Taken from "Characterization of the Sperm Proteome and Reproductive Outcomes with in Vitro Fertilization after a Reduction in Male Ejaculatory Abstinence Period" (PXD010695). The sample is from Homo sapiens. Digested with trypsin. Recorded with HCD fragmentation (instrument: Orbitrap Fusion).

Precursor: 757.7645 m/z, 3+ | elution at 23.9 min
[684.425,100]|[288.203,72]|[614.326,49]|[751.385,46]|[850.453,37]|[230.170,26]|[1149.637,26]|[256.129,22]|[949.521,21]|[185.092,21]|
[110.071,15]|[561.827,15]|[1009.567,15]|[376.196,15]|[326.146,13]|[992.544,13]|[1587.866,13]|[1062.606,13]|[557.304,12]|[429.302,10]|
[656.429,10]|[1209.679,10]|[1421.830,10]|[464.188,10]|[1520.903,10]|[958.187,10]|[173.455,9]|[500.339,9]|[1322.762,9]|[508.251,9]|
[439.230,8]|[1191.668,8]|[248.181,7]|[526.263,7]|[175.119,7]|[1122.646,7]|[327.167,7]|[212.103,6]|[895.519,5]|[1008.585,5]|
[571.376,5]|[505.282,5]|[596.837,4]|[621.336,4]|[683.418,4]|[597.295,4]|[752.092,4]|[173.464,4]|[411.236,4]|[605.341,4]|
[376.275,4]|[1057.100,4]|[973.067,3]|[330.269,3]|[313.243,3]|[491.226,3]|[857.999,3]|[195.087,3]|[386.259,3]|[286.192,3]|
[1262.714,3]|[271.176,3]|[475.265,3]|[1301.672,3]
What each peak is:
  110.071 imm. H
  175.119 y1
  185.092 b2
  195.087 internal HG
  212.103 internal PN
  230.170 whole tag
  256.129 b3
  271.176 y2-NH3
  288.203 y2
  326.146 internal PNN
  327.167 b4
  376.196 y7++
  429.302 internal AK[TMT6plex]
  439.230 internal PNNL
  475.265 y9++
  500.339 internal AAK[TMT6plex]
  505.282 b8++
  526.263 internal PNNLS
  557.304 y5
  561.827 b9++
  571.376 internal AAAK[TMT6plex]
  597.295 y6-NH3
  605.341 b10++
  614.326 y6
  656.429 a5
  684.425 b5
  751.385 y7
  752.092 precursor-NH3+++
  850.453 y8
  857.999 b15++
  895.519 b7
  949.521 y9
  973.067 y16++
  992.544 b18++
  1008.585 y17++
  1009.567 b8
  1062.606 y10
  1122.646 b9
  1149.637 y11
  1191.668 b10-H2O
  1209.679 b10
  1262.714 y12
  1322.762 b11
  1421.830 b12
  1520.903 b13
  1587.866 y15
Ranked matches:
#1 [Acetyl]-AAAAK[TMT6plex]PNNLSLVVHGPGDLR: 99%
Monoisotopic mass: 2270.2698 Da
Intensity explained: 89%
Cleavages seen: 15 of 19
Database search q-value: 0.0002
From protein: Sorbitol dehydrogenase (SORD, Q00796)
Residues: 2-21
Measured neutral mass: 2270.272 Da